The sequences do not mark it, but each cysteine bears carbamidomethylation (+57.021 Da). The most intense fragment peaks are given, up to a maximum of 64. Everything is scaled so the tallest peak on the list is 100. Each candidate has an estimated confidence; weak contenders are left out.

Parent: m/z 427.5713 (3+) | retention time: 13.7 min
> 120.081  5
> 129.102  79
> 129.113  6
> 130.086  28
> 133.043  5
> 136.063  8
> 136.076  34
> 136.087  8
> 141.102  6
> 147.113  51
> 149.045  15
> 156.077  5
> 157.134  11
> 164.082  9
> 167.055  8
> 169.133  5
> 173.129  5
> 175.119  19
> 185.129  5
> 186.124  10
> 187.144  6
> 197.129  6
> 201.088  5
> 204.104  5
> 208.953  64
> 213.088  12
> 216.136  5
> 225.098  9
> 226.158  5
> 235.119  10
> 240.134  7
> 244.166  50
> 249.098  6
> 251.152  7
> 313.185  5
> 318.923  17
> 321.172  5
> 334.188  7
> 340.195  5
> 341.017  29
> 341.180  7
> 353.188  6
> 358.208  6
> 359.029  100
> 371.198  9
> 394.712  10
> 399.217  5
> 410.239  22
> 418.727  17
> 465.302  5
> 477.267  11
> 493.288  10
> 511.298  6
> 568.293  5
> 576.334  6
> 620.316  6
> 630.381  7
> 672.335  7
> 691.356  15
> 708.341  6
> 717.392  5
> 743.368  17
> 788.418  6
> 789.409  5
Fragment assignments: y1-18 (129.10), y1 (147.11), y1-17 (130.09), y7 (691.36), y5 (477.27), b4 (493.29), y8^2 (394.71), b2-17 (240.13), b6^2 (353.19), y8 (788.42), y6 (576.33), y2-18 (216.14), b2-18^2 (120.08), y11-17^2 (568.29), y3 (321.17)
Best hit: KQVHPDVGVSSK (prob. 0.99)
Modified residues: none
Bonds covered: 6 of 11
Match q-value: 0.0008
Cleavage: one end was not made by the enzyme

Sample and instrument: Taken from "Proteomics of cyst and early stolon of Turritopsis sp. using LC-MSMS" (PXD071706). Recorded for this sample: organism: Turritopsis sp; material: early stolon; treatment: mechanical injury. The digestion used trypsin. The fragmentation method was HCD, and the measurements were made on LTQ Orbitrap.